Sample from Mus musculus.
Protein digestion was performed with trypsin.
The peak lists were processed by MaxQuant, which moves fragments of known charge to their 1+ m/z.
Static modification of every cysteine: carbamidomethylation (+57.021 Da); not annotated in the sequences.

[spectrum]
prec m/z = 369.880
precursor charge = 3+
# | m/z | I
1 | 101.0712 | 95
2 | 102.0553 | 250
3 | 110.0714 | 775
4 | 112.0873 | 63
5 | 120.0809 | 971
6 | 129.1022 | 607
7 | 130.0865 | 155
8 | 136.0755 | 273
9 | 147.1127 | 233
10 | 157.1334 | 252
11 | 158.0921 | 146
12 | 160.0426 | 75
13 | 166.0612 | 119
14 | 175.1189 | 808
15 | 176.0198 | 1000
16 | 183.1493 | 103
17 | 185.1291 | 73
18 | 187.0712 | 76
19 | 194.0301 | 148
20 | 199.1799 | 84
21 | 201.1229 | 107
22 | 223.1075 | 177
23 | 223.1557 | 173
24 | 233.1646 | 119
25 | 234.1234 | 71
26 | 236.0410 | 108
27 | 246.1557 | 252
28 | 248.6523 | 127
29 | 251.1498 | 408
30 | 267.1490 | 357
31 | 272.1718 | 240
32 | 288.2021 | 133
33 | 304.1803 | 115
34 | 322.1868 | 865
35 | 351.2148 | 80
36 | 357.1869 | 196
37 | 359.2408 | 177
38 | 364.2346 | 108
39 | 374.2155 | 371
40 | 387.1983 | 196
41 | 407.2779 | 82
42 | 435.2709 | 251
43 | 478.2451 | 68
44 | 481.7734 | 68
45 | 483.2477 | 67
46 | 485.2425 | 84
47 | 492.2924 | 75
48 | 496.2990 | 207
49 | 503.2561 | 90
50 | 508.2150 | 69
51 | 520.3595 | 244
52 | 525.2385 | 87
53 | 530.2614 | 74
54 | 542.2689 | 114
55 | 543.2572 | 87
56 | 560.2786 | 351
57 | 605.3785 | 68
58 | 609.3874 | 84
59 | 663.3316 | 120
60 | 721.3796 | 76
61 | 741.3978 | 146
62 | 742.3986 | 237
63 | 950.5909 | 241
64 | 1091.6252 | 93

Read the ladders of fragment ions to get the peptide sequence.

With m/z 369.880 and charge 3+, the precursor has a neutral mass of 1106.618 Da.

The y ions, taken from the C-terminus, build up from water plus a proton (19.018):
y1 175.1189: +156.1011 = R
y2 246.1557: +71.0368 = A
y3 374.2155: +128.0598 = Q
y4 503.2561: +129.0406 = E
y5 560.2786: +57.0225 = G
From the end of the y ladder to the whole peptide (MH+): 547.35 = unidentified residues

b ladder as read from the N-terminus, with a proton (1.007) as the base:
b2 185.1291: +184.1218 = a gap that may be A + L/I (this step gives no order)
b3 322.1868: +137.0577 = H
b4 435.2709: +113.0841 = L/I
b6 605.3785: +170.1076 = a gap that may be A + V, or G + L/I (this step gives no order)

The complement of y 560.2786 lies 113.08 from b 435.2709: L/I

Partial sequence: [184.1218]HLLGEQAR. Any L could be I.

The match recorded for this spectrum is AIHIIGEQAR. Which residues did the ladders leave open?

The gap of 184.1218 is AI, calculated 184.121.
The whole peptide comes to 1106.620 Da, against 1106.618 measured.

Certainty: 0.99
Assignments:
101.07,Imm-Q
102.06,Imm-E
110.07,Imm-H
112.09,Imm-R-NH3
157.13,a2
158.09,y1-NH3
175.12,y1
185.13,b2
246.16,y2
304.18,b3-H2O
322.19,b3
357.19,y3-NH3
364.23,internal IHI
374.22,y3
407.28,a4
435.27,b4
485.24,y4-H2O
503.26,y4
542.27,y5-H2O
543.26,y5-NH3
560.28,y5
605.38,b6